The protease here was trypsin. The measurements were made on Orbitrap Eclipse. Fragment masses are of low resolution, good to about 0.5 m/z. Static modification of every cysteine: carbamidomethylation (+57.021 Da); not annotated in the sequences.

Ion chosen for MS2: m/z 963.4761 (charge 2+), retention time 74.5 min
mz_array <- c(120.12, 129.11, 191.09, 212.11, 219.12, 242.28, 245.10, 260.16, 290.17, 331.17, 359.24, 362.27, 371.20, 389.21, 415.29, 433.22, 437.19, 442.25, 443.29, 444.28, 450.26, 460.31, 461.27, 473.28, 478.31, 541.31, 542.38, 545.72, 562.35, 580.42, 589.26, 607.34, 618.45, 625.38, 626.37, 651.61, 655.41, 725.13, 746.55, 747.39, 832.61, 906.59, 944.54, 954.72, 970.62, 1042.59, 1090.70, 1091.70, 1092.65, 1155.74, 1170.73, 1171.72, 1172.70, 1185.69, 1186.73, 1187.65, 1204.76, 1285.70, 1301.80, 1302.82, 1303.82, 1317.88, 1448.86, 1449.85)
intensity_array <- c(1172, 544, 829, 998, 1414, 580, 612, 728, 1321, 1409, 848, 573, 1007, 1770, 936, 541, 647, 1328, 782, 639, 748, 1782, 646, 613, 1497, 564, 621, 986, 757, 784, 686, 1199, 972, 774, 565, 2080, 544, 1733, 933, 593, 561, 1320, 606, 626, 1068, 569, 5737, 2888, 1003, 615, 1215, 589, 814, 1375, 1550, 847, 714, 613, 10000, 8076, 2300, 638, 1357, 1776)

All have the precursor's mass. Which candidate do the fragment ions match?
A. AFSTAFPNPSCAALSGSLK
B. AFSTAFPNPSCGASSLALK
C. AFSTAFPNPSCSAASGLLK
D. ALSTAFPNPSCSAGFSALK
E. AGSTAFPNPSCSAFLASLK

B, sequence AFSTAFPNPSCGASSLALK.

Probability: 99%
Fragment assignments: y2 at 260.16; y6 at 618.45; y8 at 746.55; y9 at 906.59; y11 at 1090.70; y12 at 1204.76; y13 at 1301.80; y13++ at 651.61; y14 at 1448.86; y14++ at 725.13; b2 at 219.12; b5 at 478.31; b6 at 625.38; y1-H2O at 129.11; y2-H2O at 242.28; y12-H2O at 1186.73; b4-H2O at 389.21; b5-H2O at 460.31; b6-H2O at 607.34; a2 at 191.09; a5 at 450.26; precursor-H2O++ at 954.72; imm(F) at 120.12; y11 13C at 1091.70; y13 13C at 1302.82